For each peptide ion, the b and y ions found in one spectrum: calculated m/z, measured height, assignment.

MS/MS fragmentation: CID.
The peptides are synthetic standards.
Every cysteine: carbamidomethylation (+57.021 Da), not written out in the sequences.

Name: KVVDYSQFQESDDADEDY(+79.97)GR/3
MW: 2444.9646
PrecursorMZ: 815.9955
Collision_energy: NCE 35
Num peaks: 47
232.140 10 y2
327.239 40 b3
360.123 30 y5^2
410.714 20 b7^2
417.637 30 y6^2
442.266 70 b4
453.155 40 y7^2
475.170 50 y3
484.248 40 b8^2
510.669 30 y8^2
548.277 40 b9^2
568.182 40 y9^2
590.197 180 y4
605.329 210 b5
611.698 130 y10^2
612.798 140 b10^2
656.314 130 b11^2
676.220 130 y11^2
692.361 140 b6
713.828 150 b12^2
719.240 210 y5
740.249 200 y12^2
771.341 320 b13^2
806.860 999 b14^2
820.420 50 b7
834.267 400 y6
864.373 270 b15^2
877.812 70 y14^2
905.304 160 y7
921.329 180 y15^2
928.895 160 b16^2
967.488 150 b8
986.408 70 b17^2
1002.860 60 y16^2
1020.331 150 y8
1060.374 140 y17^2
1095.547 130 b9
1107.923 80 b18^2
1109.908 50 y18^2
1135.358 120 y9
1136.434 40 b19^2
1222.390 120 y10
1224.589 140 b10
1311.622 50 b11
1351.432 50 y11
1426.649 10 b12
1612.713 10 b14

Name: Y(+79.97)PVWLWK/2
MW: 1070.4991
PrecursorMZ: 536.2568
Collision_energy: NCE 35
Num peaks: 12
333.192 180 y2
341.090 350 b2
366.216 50 y5^2
414.742 170 y6^2
440.158 240 b3
446.276 370 y3
626.237 200 b4
632.355 999 y4
731.424 390 y5
739.321 160 b5
828.477 90 y6
925.401 150 b6

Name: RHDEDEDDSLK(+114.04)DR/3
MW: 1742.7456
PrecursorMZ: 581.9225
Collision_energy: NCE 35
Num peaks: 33
175.119 70 y1
266.646 20 y3^2
269.622 30 b4^2
290.146 250 y2
294.167 70 b2
323.188 100 y4^2
327.136 130 b5^2
366.704 140 y5^2
391.657 230 b6^2
409.194 130 b3
424.217 150 y6^2
449.170 340 b7^2
481.731 110 y7^2
506.684 639 b8^2
532.284 999 y3
538.237 380 b4
546.252 200 y8^2
550.200 619 b9^2
603.765 70 y9^2
606.742 140 b10^2
645.368 360 y4
653.264 160 b5
725.800 70 y11^2
727.811 320 b11^2
732.400 300 y5
782.306 180 b6
785.324 260 b12^2
847.427 110 y6
897.333 110 b7
962.454 60 y7
1012.360 120 b8
1099.392 80 b9
1212.476 40 b10

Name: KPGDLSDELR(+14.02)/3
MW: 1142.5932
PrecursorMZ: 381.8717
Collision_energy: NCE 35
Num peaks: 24
189.135 150 y1
199.605 10 b4^2
216.134 60 y3^2
226.155 30 b2
256.147 50 b5^2
273.648 629 y4^2
283.176 20 b3
299.663 999 b6^2
302.219 500 y2
317.164 410 y5^2
357.177 689 b7^2
373.706 70 y6^2
398.203 110 b4
421.698 410 b8^2
431.261 490 y3
459.730 30 y8^2
478.240 90 b9^2
508.256 10 y9^2
511.287 430 b5
546.288 889 y4
598.320 320 b6
633.320 70 y5
713.346 50 b7
842.389 10 b8

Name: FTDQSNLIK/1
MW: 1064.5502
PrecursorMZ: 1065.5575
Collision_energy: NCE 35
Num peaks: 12
364.150 20 b3
373.281 80 y3
487.324 190 y4
492.209 150 b4
574.356 240 y5
579.241 70 b5
693.284 140 b6
702.414 999 y6
806.368 789 b7
817.441 380 y7
918.489 80 y8
919.452 649 b8

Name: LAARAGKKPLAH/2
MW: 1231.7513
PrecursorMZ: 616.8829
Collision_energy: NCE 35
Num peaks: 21
227.114 100 y2
340.198 10 y3
411.253 20 y8^2
412.267 60 b4
437.251 410 y4
447.288 30 b9^2
483.304 20 b5
489.304 20 y9^2
503.830 180 b10^2
524.822 40 y10^2
539.348 999 b11^2
560.341 30 y11^2
565.346 130 y5
668.420 170 b7
693.441 10 y6
750.462 20 y7
796.515 729 b8
821.499 60 y8
893.568 30 b9
1006.652 190 b10
1077.689 629 b11

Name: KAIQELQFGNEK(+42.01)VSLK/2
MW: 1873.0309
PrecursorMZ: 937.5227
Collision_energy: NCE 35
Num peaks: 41
313.223 60 b3
347.229 220 y3
441.282 40 b4
446.297 100 y4
458.759 20 y8^2
508.282 20 b9^2
532.293 10 y9^2
565.304 10 b10^2
570.325 110 b5
596.322 20 y10^2
616.403 220 y5
629.825 20 b11^2
652.864 20 y11^2
683.409 220 b6
714.878 40 b12^2
717.385 60 y12^2
745.445 100 y6
764.412 50 b13^2
781.415 40 y13^2
807.928 40 b14^2
811.467 280 b7
837.957 100 y14^2
859.488 120 y7
864.470 60 b15^2
873.475 180 y15^2
916.510 999 y8
958.536 290 b8
1015.557 90 b9
1063.578 979 y9
1129.600 60 b10
1191.637 609 y10
1258.643 210 b11
1304.721 599 y11
1428.748 130 b12
1433.763 330 y12
1527.817 470 b13
1561.822 170 y13
1614.849 70 b14
1674.906 60 y14
1727.933 50 b15
1745.943 70 y15

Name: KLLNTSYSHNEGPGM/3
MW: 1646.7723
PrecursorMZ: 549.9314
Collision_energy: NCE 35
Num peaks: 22
207.080 13 y2
304.133 171 y3
329.200 26 b6^2
361.154 105 y4
410.732 26 b7^2
490.197 26 y5
496.201 53 y9^2
522.777 26 b9^2
539.717 26 y10^2
570.361 13 b5
579.799 39 b10^2
644.320 223 b11^2
657.393 39 b6
672.831 618 b12^2
703.804 13 y13^2
721.357 92 b13^2
741.298 263 y7
749.868 999 b14^2
760.346 13 y14^2
820.456 13 b7
828.331 66 y8
991.394 39 y9

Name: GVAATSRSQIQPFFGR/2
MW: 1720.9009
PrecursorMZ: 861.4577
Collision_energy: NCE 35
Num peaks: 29
379.209 38 y3
400.219 19 b5
486.267 38 b10^2
487.251 57 b6
526.277 38 y4
598.823 19 b12^2
618.336 75 y10^2
623.330 698 y5
643.352 132 b7
661.852 132 y11^2
672.357 38 b13^2
712.376 57 y12^2
730.384 113 b8
745.891 38 b14^2
747.894 452 y13^2
751.389 207 y6
774.402 75 b15^2
783.413 75 y14^2
832.947 584 y15^2
864.473 57 y7
971.527 226 b10
992.531 132 y8
1079.563 490 y9
1099.585 999 b11
1196.638 19 b12
1343.707 113 b13
1490.775 57 b14
1547.797 151 b15
1565.818 151 y14